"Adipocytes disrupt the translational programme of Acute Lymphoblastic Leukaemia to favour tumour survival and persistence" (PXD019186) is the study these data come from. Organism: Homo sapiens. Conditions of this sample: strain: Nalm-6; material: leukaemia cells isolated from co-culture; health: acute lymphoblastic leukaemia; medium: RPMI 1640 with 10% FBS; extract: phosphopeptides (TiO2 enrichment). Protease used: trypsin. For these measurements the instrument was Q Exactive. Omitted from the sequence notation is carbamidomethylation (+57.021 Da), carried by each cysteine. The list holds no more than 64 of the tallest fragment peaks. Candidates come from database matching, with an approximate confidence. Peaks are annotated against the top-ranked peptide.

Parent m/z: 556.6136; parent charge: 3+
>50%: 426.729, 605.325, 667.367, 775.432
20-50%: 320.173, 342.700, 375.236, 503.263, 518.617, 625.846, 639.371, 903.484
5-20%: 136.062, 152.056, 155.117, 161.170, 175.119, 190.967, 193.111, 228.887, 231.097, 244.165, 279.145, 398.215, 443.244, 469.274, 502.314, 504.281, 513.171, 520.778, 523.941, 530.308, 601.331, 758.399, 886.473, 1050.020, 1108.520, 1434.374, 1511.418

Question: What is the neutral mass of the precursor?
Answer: 1666.819 Da = 3 × (m/z − 1.00728).

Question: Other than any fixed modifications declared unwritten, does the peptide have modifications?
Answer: Yes. To report: phosphorylation on S1.

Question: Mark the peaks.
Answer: 175.119 = y1+, 375.236 = y3+, 504.281 = y4+, 605.325 = y5+, 775.432 = y7+, 903.484 = y8+, 520.778 = y9++, 625.846 = y11++, 758.399 = y7-NH3+, 886.473 = y8-NH3+, 443.244 = y8-H2O++, 320.173 = b3-H3PO4+, 530.308 = b5-H3PO4+, 667.367 = b6-H3PO4+, 398.215 = b7-H3PO4++, 426.729 = b8-H3PO4++, 231.097 = int TE

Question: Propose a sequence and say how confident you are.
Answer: S(+79.97)LHPIHQGITELSR
P(correct): 99%

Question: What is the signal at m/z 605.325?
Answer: The peak at m/z 605.325 is the ion y5+, which here means the last 5 residues (TELSR), charge 1+.

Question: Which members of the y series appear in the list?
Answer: y1, y3, y4, y5, y7, y8, y9 and y11.